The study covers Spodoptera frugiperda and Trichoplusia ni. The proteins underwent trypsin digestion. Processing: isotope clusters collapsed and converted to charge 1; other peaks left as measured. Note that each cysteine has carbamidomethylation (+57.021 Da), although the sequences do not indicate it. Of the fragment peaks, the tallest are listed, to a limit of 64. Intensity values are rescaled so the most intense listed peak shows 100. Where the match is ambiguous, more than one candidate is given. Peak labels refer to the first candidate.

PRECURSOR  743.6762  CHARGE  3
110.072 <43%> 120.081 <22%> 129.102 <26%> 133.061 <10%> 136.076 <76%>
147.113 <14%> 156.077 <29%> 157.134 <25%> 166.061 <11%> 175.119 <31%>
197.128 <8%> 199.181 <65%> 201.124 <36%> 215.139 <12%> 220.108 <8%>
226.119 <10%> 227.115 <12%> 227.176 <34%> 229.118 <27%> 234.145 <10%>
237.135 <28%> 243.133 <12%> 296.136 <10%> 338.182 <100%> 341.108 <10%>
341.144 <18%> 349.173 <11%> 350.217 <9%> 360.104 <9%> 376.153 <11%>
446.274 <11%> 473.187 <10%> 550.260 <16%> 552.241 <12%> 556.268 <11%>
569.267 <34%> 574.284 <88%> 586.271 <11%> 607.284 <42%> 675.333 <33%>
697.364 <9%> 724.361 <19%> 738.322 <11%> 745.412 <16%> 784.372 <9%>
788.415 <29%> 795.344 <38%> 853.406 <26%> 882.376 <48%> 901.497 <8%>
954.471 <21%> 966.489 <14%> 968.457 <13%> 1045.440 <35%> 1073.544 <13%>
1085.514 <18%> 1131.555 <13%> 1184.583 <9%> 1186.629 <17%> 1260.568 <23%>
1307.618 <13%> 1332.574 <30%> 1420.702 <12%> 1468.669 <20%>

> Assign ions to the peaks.
| m/z | ion |
|---|---|
| 175.12 | y1 |
| 338.18 | y2 |
| 550.26 | y4 |
| 607.28 | y5 |
| 738.32 | y6 |
| 795.34 | y7 |
| 882.38 | y8 |
| 1045.44 | y9 |
| 1332.57 | y12 |
| 229.12 | b2 |
| 376.15 | b3 |
| 784.37 | b7 |
| 954.47 | b9 |
| 1085.51 | b10 |
| 1184.58 | b11 |
| 201.12 | a2 |
| 197.13 | IT-18 internal |
| 215.14 | IT internal |
| 296.14 | TGH internal |
| 110.07 | imm. H |
| 136.08 | imm. Y |

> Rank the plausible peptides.
VEM(ox)ITGHIGMVYSGMGPDYR (prob. 0.99)

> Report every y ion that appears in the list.
y1, y2, y4, y5, y6, y7, y8, y9 and y12.